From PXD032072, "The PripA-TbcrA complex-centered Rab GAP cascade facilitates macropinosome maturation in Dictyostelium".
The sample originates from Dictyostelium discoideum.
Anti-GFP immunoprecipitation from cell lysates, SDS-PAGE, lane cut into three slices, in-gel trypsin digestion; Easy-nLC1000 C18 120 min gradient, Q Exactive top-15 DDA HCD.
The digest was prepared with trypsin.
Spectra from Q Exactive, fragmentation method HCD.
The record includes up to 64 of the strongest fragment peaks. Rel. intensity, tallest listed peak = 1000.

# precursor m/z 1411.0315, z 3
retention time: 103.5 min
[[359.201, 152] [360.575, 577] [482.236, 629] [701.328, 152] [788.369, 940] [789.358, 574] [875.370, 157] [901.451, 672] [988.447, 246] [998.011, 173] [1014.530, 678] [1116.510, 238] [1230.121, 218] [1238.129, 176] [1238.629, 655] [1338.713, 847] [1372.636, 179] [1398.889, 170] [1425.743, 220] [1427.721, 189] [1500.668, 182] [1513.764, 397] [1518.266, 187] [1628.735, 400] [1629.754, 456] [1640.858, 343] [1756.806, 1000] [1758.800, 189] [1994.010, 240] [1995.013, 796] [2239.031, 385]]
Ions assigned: 359.20 (y3), 482.24 (int QQQP), 701.33 (y6), 788.37 (y7), 875.37 (b8), 901.45 (y8), 988.45 (b9), 1014.53 (y9), 1116.51 (b10), 1238.13 (y22 2+), 1338.71 (y12), 1372.64 (b12), 1425.74 (y13), 1500.67 (b13), 1628.74 (b14), 1640.86 (y15), 1756.81 (b15), 1994.01 (y18)
Peptide call: HGSTNYSQLQQQQQQPQQQPQQQSSPQVIISNNNSPR
Confidence: strong, 90%
Other possibilities: none
Mass error: +12.8 ppm | Intensity explained: 60% | Observed mass: 4230.073 Da | Order not fixed by the main ion series: H1-Q8, P16-Q19, P20-Q22, Q23-S24, P26-V28, S35-R37